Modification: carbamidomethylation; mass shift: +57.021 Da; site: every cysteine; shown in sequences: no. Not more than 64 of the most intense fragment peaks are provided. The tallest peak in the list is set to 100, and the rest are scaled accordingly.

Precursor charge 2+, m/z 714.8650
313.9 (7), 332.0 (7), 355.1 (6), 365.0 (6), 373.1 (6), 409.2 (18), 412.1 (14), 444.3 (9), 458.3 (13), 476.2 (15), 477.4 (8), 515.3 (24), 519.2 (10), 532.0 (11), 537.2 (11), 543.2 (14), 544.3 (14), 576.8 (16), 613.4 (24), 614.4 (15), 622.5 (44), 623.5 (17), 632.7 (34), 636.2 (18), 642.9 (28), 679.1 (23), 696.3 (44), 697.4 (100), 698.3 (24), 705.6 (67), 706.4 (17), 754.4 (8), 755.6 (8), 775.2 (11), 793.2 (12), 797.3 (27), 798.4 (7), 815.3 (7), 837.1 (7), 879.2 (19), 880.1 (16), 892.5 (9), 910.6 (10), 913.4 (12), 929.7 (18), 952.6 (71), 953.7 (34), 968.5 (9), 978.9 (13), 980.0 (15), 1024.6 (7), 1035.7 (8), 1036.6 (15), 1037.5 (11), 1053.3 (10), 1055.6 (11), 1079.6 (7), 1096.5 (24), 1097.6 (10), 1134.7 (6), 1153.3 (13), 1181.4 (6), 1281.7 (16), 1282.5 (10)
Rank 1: [+42.0106]-EAALEAAVLNKEE
Confidence in the match: 85%
Elemental formula: C61H101N15O24
Monoisotopic mass: 1427.7144 Da
Mass error: +0.7 ppm
Cleavages seen: 5 of 12
From protein: Constitutive coactivator of PPAR-gamma-like protein 1 (FAM120A, Q9NZB2)
Observed mass: 1427.715 Da
Stretches of unproven order: E1-A3, L4-V8, K11-E12
Fragment ions: p-H2O^2 705.6, y5 or b12-H2O^2 632.7, b8 797.3, b4-H2O 409.2, b12 1281.7, y4 519.2, b9 910.6, b12 isotope 1282.5, b9-H2O 892.5, b10 1024.6, b3 313.9, b8 isotope 798.4, b11-H2O 1134.7

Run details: The sample was sourced from Homo sapiens. Sample conditions: strain: MCF-7; material: cells; extract: immunoprecipitate, in-gel trypsin digest. Protease used: trypsin. The fragment scans are low resolution (about ±0.5 m/z).